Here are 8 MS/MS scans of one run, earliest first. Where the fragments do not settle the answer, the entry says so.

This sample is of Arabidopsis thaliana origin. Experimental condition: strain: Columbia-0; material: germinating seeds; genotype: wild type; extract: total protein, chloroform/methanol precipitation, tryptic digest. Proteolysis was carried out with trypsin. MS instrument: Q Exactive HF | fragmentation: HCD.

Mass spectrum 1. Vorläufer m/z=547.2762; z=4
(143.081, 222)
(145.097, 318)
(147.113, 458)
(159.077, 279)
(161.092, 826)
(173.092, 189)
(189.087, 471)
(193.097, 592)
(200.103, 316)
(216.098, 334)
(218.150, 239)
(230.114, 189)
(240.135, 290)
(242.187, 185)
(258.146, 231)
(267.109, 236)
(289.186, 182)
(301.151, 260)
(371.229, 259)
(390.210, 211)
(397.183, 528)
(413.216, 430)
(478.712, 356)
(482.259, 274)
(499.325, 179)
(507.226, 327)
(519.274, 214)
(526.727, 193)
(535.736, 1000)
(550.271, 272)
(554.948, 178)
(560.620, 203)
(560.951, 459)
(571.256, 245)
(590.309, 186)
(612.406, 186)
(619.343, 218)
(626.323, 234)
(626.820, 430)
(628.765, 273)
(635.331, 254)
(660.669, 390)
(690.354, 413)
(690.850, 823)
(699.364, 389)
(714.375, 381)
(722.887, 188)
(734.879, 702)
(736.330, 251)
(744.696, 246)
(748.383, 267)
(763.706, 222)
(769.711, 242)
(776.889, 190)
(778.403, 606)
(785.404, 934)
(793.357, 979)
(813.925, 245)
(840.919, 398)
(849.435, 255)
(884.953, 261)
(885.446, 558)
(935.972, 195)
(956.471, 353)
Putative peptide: TSQTAQTAQQK[Carbamidomethyl]AHETTQAAK
Confidence in the match: likely, 70%
Could also be: none
What each peak is:
(143.081, 222) "internal AA"
(145.097, 318) "y_3++"
(147.113, 458) "y_1"
(159.077, 279) "none"
(161.092, 826) "a_2"
(173.092, 189) "internal TA"
(189.087, 471) "b_2"
(193.097, 592) "none"
(200.103, 316) "internal AQ"
(216.098, 334) "internal SQ"
(218.150, 239) "y_2"
(230.114, 189) "internal QT"
(240.135, 290) "none"
(242.187, 185) "none"
(258.146, 231) "none"
(267.109, 236) "internal HE"
(289.186, 182) "y_3"
(301.151, 260) "internal QTA"
(371.229, 259) "none"
(390.210, 211) "none"
(397.183, 528) "none"
(413.216, 430) "none"
(478.712, 356) "none"
(482.259, 274) "none"
(499.325, 179) "none"
(507.226, 327) "none"
(519.274, 214) "none"
(526.727, 193) "none"
(535.736, 1000) "none"
(550.271, 272) "none"
(554.948, 178) "none"
(560.620, 203) "none"
(560.951, 459) "none"
(571.256, 245) "none"
(590.309, 186) "y_16+++"
(612.406, 186) "none"
(619.343, 218) "y_6"
(626.323, 234) "y_11-H2O++"
(626.820, 430) "y_11-NH3++"
(628.765, 273) "none"
(635.331, 254) "y_11++"
(660.669, 390) "none"
(690.354, 413) "y_12-H2O++"
(690.850, 823) "y_12-NH3++"
(699.364, 389) "y_12++"
(714.375, 381) "none"
(722.887, 188) "none"
(734.879, 702) "y_13++"
(736.330, 251) "none"
(744.696, 246) "none"
(748.383, 267) "y_7"
(763.706, 222) "none"
(769.711, 242) "none"
(776.889, 190) "y_14-NH3++"
(778.403, 606) "none"
(785.404, 934) "y_14++"
(793.357, 979) "none"
(813.925, 245) "none"
(840.919, 398) "y_15-NH3++"
(849.435, 255) "y_15++"
(884.953, 261) "y_16++"
(885.446, 558) "y_8"
(935.972, 195) "none"
(956.471, 353) "y_9"

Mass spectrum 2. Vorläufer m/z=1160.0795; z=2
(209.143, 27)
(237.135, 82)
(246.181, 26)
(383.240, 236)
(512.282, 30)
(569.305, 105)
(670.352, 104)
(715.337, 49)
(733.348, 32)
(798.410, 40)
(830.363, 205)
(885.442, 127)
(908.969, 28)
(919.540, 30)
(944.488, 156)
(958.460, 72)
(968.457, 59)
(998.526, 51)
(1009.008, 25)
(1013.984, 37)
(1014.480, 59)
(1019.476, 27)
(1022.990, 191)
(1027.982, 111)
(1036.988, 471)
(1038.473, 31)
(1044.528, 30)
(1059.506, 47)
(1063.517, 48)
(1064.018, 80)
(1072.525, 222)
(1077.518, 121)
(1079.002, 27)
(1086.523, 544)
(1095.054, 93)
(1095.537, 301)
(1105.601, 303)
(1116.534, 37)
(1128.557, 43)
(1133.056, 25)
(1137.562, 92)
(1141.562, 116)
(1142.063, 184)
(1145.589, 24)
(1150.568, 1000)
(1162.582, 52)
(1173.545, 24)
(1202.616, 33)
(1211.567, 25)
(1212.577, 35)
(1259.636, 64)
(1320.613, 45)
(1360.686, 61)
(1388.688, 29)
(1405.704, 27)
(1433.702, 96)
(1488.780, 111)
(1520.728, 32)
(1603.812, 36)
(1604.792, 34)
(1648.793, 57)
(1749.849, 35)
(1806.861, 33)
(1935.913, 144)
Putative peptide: ETAEAGRDKTGGFLSQTGEHVK at M+1
Confidence in the match: near certain, 99%
Could also be: none
Chemical formula: C97H156N30O36 | Order taken from the database: G6-R7
What each peak is:
(209.143, 27) "none"
(237.135, 82) "internal HV"
(246.181, 26) "y_2"
(383.240, 236) "y_3"
(512.282, 30) "y_4"
(569.305, 105) "y_5"
(670.352, 104) "y_6"
(715.337, 49) "b_7"
(733.348, 32) "none"
(798.410, 40) "y_7"
(830.363, 205) "b_8"
(885.442, 127) "y_8"
(908.969, 28) "y_17++"
(919.540, 30) "none"
(944.488, 156) "y_18++"
(958.460, 72) "b_9"
(968.457, 59) "b_19++"
(998.526, 51) "y_9"
(1009.008, 25) "y_19++"
(1013.984, 37) "none"
(1014.480, 59) "none"
(1019.476, 27) "none"
(1022.990, 191) "none"
(1027.982, 111) "b_20-H2O++"
(1036.988, 471) "b_20++"
(1038.473, 31) "none"
(1044.528, 30) "y_20++"
(1059.506, 47) "b_10"
(1063.517, 48) "none"
(1064.018, 80) "none"
(1072.525, 222) "none"
(1077.518, 121) "b_21-H2O++"
(1079.002, 27) "none"
(1086.523, 544) "b_21++"
(1095.054, 93) "y_21++"
(1095.537, 301) "none"
(1105.601, 303) "none"
(1116.534, 37) "b_11"
(1128.557, 43) "none"
(1133.056, 25) "none"
(1137.562, 92) "none"
(1141.562, 116) "none"
(1142.063, 184) "none"
(1145.589, 24) "y_10"
(1150.568, 1000) "precursor-H2O++"
(1162.582, 52) "none"
(1173.545, 24) "b_12"
(1202.616, 33) "y_11"
(1211.567, 25) "none"
(1212.577, 35) "none"
(1259.636, 64) "y_12"
(1320.613, 45) "b_13"
(1360.686, 61) "y_13"
(1388.688, 29) "none"
(1405.704, 27) "a_14"
(1433.702, 96) "b_14"
(1488.780, 111) "y_14"
(1520.728, 32) "b_15"
(1603.812, 36) "y_15"
(1604.792, 34) "none"
(1648.793, 57) "b_16"
(1749.849, 35) "b_17"
(1806.861, 33) "b_18"
(1935.913, 144) "b_19"

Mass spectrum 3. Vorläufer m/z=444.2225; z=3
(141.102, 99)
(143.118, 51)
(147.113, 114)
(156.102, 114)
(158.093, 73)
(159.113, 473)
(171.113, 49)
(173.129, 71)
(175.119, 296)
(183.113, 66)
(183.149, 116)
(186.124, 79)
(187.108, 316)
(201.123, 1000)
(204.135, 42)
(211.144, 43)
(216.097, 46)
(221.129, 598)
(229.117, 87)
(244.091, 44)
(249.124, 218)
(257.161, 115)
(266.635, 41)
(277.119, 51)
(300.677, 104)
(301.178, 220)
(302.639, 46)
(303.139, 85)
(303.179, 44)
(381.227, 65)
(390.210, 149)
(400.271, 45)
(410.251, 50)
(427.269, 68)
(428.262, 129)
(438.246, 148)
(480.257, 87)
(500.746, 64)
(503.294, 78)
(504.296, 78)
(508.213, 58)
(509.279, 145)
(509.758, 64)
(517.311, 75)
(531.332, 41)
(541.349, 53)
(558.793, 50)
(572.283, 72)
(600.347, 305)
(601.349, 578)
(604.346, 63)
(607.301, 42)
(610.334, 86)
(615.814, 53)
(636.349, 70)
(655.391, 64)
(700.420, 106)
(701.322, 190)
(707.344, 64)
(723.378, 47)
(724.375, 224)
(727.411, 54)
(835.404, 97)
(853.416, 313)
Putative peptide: DITFENTAGPHK at M+1
Confidence in the match: near certain, 99%
Could also be: none
Chemical formula: C58H88N16O20 | Order taken from the database: D1-I2, P10-H11
What each peak is:
(141.102, 99) "none"
(143.118, 51) "none"
(147.113, 114) "y_1"
(156.102, 114) "none"
(158.093, 73) "none"
(159.113, 473) "none"
(171.113, 49) "none"
(173.129, 71) "none"
(175.119, 296) "none"
(183.113, 66) "none"
(183.149, 116) "none"
(186.124, 79) "none"
(187.108, 316) "none"
(201.123, 1000) "a_2"
(204.135, 42) "none"
(211.144, 43) "none"
(216.097, 46) "none"
(221.129, 598) "none"
(229.117, 87) "b_2"
(244.091, 44) "none"
(249.124, 218) "none"
(257.161, 115) "none"
(266.635, 41) "none"
(277.119, 51) "none"
(300.677, 104) "none"
(301.178, 220) "none"
(302.639, 46) "none"
(303.139, 85) "none"
(303.179, 44) "none"
(381.227, 65) "y_3"
(390.210, 149) "none"
(400.271, 45) "none"
(410.251, 50) "none"
(427.269, 68) "none"
(428.262, 129) "none"
(438.246, 148) "y_4"
(480.257, 87) "none"
(500.746, 64) "y_9++"
(503.294, 78) "none"
(504.296, 78) "none"
(508.213, 58) "none"
(509.279, 145) "y_5"
(509.758, 64) "none"
(517.311, 75) "none"
(531.332, 41) "none"
(541.349, 53) "none"
(558.793, 50) "none"
(572.283, 72) "none"
(600.347, 305) "none"
(601.349, 578) "none"
(604.346, 63) "none"
(607.301, 42) "none"
(610.334, 86) "y_6"
(615.814, 53) "none"
(636.349, 70) "none"
(655.391, 64) "none"
(700.420, 106) "none"
(701.322, 190) "none"
(707.344, 64) "y_7-NH3"
(723.378, 47) "none"
(724.375, 224) "y_7"
(727.411, 54) "none"
(835.404, 97) "y_8-H2O"
(853.416, 313) "y_8"

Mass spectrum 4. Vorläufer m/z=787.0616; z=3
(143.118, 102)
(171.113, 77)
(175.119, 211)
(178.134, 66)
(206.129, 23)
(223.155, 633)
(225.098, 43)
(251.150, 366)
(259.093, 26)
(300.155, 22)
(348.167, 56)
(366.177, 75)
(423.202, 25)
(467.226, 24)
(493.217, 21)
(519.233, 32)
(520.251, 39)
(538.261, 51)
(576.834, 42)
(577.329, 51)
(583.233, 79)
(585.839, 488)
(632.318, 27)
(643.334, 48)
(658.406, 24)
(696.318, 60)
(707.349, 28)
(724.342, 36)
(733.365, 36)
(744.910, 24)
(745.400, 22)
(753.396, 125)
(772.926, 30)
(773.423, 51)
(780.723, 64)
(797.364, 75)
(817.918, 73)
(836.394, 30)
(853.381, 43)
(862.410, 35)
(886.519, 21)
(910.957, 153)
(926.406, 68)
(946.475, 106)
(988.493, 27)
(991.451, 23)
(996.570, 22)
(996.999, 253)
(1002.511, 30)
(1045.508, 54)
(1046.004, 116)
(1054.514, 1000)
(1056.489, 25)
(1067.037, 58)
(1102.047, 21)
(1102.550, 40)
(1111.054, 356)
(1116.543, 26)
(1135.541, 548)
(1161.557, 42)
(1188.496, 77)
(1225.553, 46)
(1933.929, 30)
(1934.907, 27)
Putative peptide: HIDTAWEYGDQREVGQGIKR at M+1
Confidence in the match: near certain, 99%
Could also be: none
Chemical formula: C102H156N32O33 | Order taken from the database: Y8-D10, Q11-R12, E13-V14, G15-K19
What each peak is:
(143.118, 102) "internal GI-CO"
(171.113, 77) "internal GI"
(175.119, 211) "y_1"
(178.134, 66) "none"
(206.129, 23) "none"
(223.155, 633) "a_2"
(225.098, 43) "none"
(251.150, 366) "b_2"
(259.093, 26) "none"
(300.155, 22) "none"
(348.167, 56) "b_3-H2O"
(366.177, 75) "b_3"
(423.202, 25) "none"
(467.226, 24) "b_4"
(493.217, 21) "none"
(519.233, 32) "none"
(520.251, 39) "b_5-H2O"
(538.261, 51) "b_5"
(576.834, 42) "y_10-H2O++"
(577.329, 51) "y_10-NH3++"
(583.233, 79) "none"
(585.839, 488) "y_10++"
(632.318, 27) "none"
(643.334, 48) "none"
(658.406, 24) "y_6"
(696.318, 60) "none"
(707.349, 28) "none"
(724.342, 36) "b_6"
(733.365, 36) "none"
(744.910, 24) "none"
(745.400, 22) "none"
(753.396, 125) "y_13++"
(772.926, 30) "none"
(773.423, 51) "none"
(780.723, 64) "precursor-H2O+++"
(797.364, 75) "none"
(817.918, 73) "y_14++"
(836.394, 30) "none"
(853.381, 43) "b_7"
(862.410, 35) "none"
(886.519, 21) "y_8"
(910.957, 153) "y_15++"
(926.406, 68) "none"
(946.475, 106) "y_16++"
(988.493, 27) "y_17-NH3++"
(991.451, 23) "none"
(996.570, 22) "none"
(996.999, 253) "y_17++"
(1002.511, 30) "none"
(1045.508, 54) "y_18-H2O++"
(1046.004, 116) "y_18-NH3++"
(1054.514, 1000) "y_18++"
(1056.489, 25) "none"
(1067.037, 58) "none"
(1102.047, 21) "y_19-H2O++"
(1102.550, 40) "y_19-NH3++"
(1111.054, 356) "y_19++"
(1116.543, 26) "none"
(1135.541, 548) "none"
(1161.557, 42) "none"
(1188.496, 77) "b_10"
(1225.553, 46) "none"
(1933.929, 30) "none"
(1934.907, 27) "none"

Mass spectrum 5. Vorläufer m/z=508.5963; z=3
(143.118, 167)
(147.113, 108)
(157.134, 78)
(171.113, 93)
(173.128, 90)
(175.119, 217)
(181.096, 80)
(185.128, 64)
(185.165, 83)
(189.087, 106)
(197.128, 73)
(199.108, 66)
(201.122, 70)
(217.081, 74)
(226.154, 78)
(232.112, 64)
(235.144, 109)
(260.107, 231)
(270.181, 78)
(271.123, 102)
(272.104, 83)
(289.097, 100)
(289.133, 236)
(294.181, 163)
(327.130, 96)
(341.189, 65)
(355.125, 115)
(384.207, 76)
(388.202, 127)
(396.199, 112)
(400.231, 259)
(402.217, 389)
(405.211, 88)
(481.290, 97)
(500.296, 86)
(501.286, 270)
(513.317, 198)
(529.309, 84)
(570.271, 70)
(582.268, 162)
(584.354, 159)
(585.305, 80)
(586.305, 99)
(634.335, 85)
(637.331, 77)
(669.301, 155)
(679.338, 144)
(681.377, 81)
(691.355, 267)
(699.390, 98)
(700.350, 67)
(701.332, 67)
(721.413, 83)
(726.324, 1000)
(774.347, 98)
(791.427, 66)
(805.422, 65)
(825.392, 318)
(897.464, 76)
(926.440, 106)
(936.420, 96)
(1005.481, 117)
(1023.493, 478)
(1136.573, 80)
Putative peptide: VC[Carbamidomethyl]KIPTVGSC[Carbamidomethyl]QFK
Confidence in the match: near certain, 99%
Could also be: none
Chemical formula: C66H110N18O19S2 | Mass error: +2.3 ppm | Cleavage: one end was not made by the enzyme | Order taken from the database: V1-C2, C10-Q11
What each peak is:
(143.118, 167) "none"
(147.113, 108) "y_1"
(157.134, 78) "none"
(171.113, 93) "internal PT-CO"
(173.128, 90) "internal TV-CO"
(175.119, 217) "none"
(181.096, 80) "internal PT-H2O"
(185.128, 64) "none"
(185.165, 83) "none"
(189.087, 106) "none"
(197.128, 73) "none"
(199.108, 66) "internal PT"
(201.122, 70) "internal TV"
(217.081, 74) "none"
(226.154, 78) "none"
(232.112, 64) "a_2"
(235.144, 109) "none"
(260.107, 231) "b_2"
(270.181, 78) "none"
(271.123, 102) "none"
(272.104, 83) "none"
(289.097, 100) "internal C[Carbamidomethyl]Q"
(289.133, 236) "internal C[Carbamidomethyl]K"
(294.181, 163) "y_2"
(327.130, 96) "none"
(341.189, 65) "b_6-H2O++"
(355.125, 115) "none"
(384.207, 76) "none"
(388.202, 127) "b_3"
(396.199, 112) "none"
(400.231, 259) "none"
(402.217, 389) "internal C[Carbamidomethyl]KI"
(405.211, 88) "y_3-NH3"
(481.290, 97) "none"
(500.296, 86) "none"
(501.286, 270) "b_4"
(513.317, 198) "none"
(529.309, 84) "none"
(570.271, 70) "none"
(582.268, 162) "y_4"
(584.354, 159) "none"
(585.305, 80) "none"
(586.305, 99) "none"
(634.335, 85) "none"
(637.331, 77) "none"
(669.301, 155) "y_5"
(679.338, 144) "none"
(681.377, 81) "b_6-H2O"
(691.355, 267) "none"
(699.390, 98) "b_6"
(700.350, 67) "none"
(701.332, 67) "none"
(721.413, 83) "none"
(726.324, 1000) "y_6"
(774.347, 98) "none"
(791.427, 66) "none"
(805.422, 65) "none"
(825.392, 318) "y_7"
(897.464, 76) "none"
(926.440, 106) "y_8"
(936.420, 96) "none"
(1005.481, 117) "y_9-H2O"
(1023.493, 478) "y_9"
(1136.573, 80) "y_10"

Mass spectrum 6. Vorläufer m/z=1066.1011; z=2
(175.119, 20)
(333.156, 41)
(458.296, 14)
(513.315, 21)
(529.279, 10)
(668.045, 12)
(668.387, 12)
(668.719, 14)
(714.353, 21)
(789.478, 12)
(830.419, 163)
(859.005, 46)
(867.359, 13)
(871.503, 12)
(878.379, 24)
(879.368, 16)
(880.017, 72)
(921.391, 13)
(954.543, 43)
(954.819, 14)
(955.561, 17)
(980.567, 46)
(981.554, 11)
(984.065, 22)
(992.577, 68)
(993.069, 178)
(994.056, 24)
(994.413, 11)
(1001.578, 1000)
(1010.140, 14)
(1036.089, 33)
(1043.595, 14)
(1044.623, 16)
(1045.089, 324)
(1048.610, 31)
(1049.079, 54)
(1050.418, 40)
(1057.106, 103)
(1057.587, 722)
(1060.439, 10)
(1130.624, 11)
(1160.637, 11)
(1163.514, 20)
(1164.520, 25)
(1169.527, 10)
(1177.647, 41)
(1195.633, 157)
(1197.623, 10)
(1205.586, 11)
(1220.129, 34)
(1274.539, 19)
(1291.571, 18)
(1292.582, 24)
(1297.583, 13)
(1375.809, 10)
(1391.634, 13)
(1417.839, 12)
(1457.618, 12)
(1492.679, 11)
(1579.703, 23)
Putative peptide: VQGPFGVIRPPLRGQRPQE
Confidence in the match: likely, 80%
Could also be: none
What each peak is:
(175.119, 20) "none"
(333.156, 41) "none"
(458.296, 14) "none"
(513.315, 21) "none"
(529.279, 10) "b_5"
(668.045, 12) "none"
(668.387, 12) "none"
(668.719, 14) "none"
(714.353, 21) "y_6"
(789.478, 12) "none"
(830.419, 163) "none"
(859.005, 46) "none"
(867.359, 13) "none"
(871.503, 12) "b_16-NH3++"
(878.379, 24) "none"
(879.368, 16) "none"
(880.017, 72) "b_16++"
(921.391, 13) "none"
(954.543, 43) "b_9"
(954.819, 14) "none"
(955.561, 17) "none"
(980.567, 46) "none"
(981.554, 11) "none"
(984.065, 22) "b_18-NH3++"
(992.577, 68) "b_18++"
(993.069, 178) "none"
(994.056, 24) "none"
(994.413, 11) "none"
(1001.578, 1000) "none"
(1010.140, 14) "none"
(1036.089, 33) "none"
(1043.595, 14) "none"
(1044.623, 16) "none"
(1045.089, 324) "none"
(1048.610, 31) "none"
(1049.079, 54) "none"
(1050.418, 40) "none"
(1057.106, 103) "precursor-H2O++"
(1057.587, 722) "precursor-NH3++"
(1060.439, 10) "none"
(1130.624, 11) "none"
(1160.637, 11) "none"
(1163.514, 20) "none"
(1164.520, 25) "none"
(1169.527, 10) "none"
(1177.647, 41) "y_10"
(1195.633, 157) "none"
(1197.623, 10) "none"
(1205.586, 11) "none"
(1220.129, 34) "none"
(1274.539, 19) "none"
(1291.571, 18) "none"
(1292.582, 24) "none"
(1297.583, 13) "none"
(1375.809, 10) "none"
(1391.634, 13) "none"
(1417.839, 12) "b_13"
(1457.618, 12) "none"
(1492.679, 11) "none"
(1579.703, 23) "none"

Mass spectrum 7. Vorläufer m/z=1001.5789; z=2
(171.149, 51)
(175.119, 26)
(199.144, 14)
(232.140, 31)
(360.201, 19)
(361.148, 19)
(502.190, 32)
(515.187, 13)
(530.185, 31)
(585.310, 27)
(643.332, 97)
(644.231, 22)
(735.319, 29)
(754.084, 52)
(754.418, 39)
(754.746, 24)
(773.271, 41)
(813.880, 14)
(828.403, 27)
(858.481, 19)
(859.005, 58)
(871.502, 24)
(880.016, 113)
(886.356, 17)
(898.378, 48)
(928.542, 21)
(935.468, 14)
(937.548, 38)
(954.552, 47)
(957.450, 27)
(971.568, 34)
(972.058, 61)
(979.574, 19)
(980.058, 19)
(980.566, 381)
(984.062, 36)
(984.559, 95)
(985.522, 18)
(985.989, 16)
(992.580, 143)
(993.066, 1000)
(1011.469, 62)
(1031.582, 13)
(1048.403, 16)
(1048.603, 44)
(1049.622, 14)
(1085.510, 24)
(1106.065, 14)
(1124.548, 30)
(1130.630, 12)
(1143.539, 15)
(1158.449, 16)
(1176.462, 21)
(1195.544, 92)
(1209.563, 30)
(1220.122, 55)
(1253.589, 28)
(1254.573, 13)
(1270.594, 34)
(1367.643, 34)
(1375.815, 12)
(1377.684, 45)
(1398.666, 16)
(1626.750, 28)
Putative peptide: VQGPFGVIRPPLRGQRPQ
Confidence in the match: toss-up, 55%
Could also be: none
What each peak is:
(171.149, 51) "none"
(175.119, 26) "none"
(199.144, 14) "none"
(232.140, 31) "none"
(360.201, 19) "none"
(361.148, 19) "none"
(502.190, 32) "none"
(515.187, 13) "none"
(530.185, 31) "none"
(585.310, 27) "y_5"
(643.332, 97) "none"
(644.231, 22) "none"
(735.319, 29) "none"
(754.084, 52) "none"
(754.418, 39) "none"
(754.746, 24) "none"
(773.271, 41) "none"
(813.880, 14) "none"
(828.403, 27) "none"
(858.481, 19) "none"
(859.005, 58) "none"
(871.502, 24) "b_16-NH3++"
(880.016, 113) "b_16++"
(886.356, 17) "none"
(898.378, 48) "none"
(928.542, 21) "b_17++"
(935.468, 14) "none"
(937.548, 38) "none"
(954.552, 47) "b_9"
(957.450, 27) "none"
(971.568, 34) "none"
(972.058, 61) "none"
(979.574, 19) "none"
(980.058, 19) "none"
(980.566, 381) "none"
(984.062, 36) "none"
(984.559, 95) "none"
(985.522, 18) "none"
(985.989, 16) "none"
(992.580, 143) "precursor-H2O++"
(993.066, 1000) "precursor-NH3++"
(1011.469, 62) "none"
(1031.582, 13) "y_9-NH3"
(1048.403, 16) "none"
(1048.603, 44) "y_9"
(1049.622, 14) "none"
(1085.510, 24) "none"
(1106.065, 14) "none"
(1124.548, 30) "none"
(1130.630, 12) "none"
(1143.539, 15) "none"
(1158.449, 16) "none"
(1176.462, 21) "none"
(1195.544, 92) "none"
(1209.563, 30) "none"
(1220.122, 55) "none"
(1253.589, 28) "none"
(1254.573, 13) "none"
(1270.594, 34) "none"
(1367.643, 34) "none"
(1375.815, 12) "none"
(1377.684, 45) "none"
(1398.666, 16) "none"
(1626.750, 28) "none"

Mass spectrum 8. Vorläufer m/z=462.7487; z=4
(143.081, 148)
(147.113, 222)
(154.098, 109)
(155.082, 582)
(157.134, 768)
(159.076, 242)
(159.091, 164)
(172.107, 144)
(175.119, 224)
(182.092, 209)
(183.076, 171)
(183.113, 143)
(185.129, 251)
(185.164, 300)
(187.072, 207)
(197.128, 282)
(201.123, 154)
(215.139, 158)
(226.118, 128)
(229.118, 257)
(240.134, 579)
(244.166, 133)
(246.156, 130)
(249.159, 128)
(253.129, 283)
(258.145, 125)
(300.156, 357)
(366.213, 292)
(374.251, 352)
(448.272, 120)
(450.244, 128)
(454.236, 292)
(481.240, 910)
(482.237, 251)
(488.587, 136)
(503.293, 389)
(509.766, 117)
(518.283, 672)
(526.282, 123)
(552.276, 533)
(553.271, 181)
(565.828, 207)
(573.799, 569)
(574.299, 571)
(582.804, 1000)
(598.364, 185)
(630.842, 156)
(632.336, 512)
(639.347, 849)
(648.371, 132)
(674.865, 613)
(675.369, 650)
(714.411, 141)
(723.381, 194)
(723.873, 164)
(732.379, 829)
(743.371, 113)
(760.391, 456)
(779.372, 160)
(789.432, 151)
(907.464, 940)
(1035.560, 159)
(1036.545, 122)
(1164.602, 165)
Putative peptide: QAALDALEKFQEEARK at M+1
Confidence in the match: near certain, 99%
Could also be: none
Chemical formula: C80H131N23O27 | Order taken from the database: Q1-A3, A14-R15
What each peak is:
(143.081, 148) "internal AA"
(147.113, 222) "y_1"
(154.098, 109) "none"
(155.082, 582) "none"
(157.134, 768) "internal AL-CO"
(159.076, 242) "internal DA-CO"
(159.091, 164) "none"
(172.107, 144) "a_2"
(175.119, 224) "none"
(182.092, 209) "b_2-H2O"
(183.076, 171) "b_2-NH3"
(183.113, 143) "none"
(185.129, 251) "internal AL"
(185.164, 300) "none"
(187.072, 207) "internal DA"
(197.128, 282) "none"
(201.123, 154) "internal LD-CO"
(215.139, 158) "none"
(226.118, 128) "none"
(229.118, 257) "internal LD"
(240.134, 579) "internal EK-H2O"
(244.166, 133) "none"
(246.156, 130) "none"
(249.159, 128) "none"
(253.129, 283) "b_3-H2O"
(258.145, 125) "internal EK"
(300.156, 357) "internal ALD"
(366.213, 292) "b_4-H2O"
(374.251, 352) "y_3"
(448.272, 120) "none"
(450.244, 128) "y_11+++"
(454.236, 292) "y_7++"
(481.240, 910) "b_5-H2O"
(482.237, 251) "none"
(488.587, 136) "y_12+++"
(503.293, 389) "y_4"
(509.766, 117) "y_8-NH3++"
(518.283, 672) "y_8++"
(526.282, 123) "y_13+++"
(552.276, 533) "b_6-H2O"
(553.271, 181) "none"
(565.828, 207) "none"
(573.799, 569) "y_9-H2O++"
(574.299, 571) "y_9-H2O++ isotope"
(582.804, 1000) "y_9++"
(598.364, 185) "none"
(630.842, 156) "none"
(632.336, 512) "y_5"
(639.347, 849) "y_10++"
(648.371, 132) "none"
(674.865, 613) "y_11++"
(675.369, 650) "y_11++ isotope"
(714.411, 141) "none"
(723.381, 194) "none"
(723.873, 164) "none"
(732.379, 829) "y_12++"
(743.371, 113) "y_6-NH3"
(760.391, 456) "y_6"
(779.372, 160) "none"
(789.432, 151) "none"
(907.464, 940) "y_7"
(1035.560, 159) "y_8"
(1036.545, 122) "none"
(1164.602, 165) "y_9"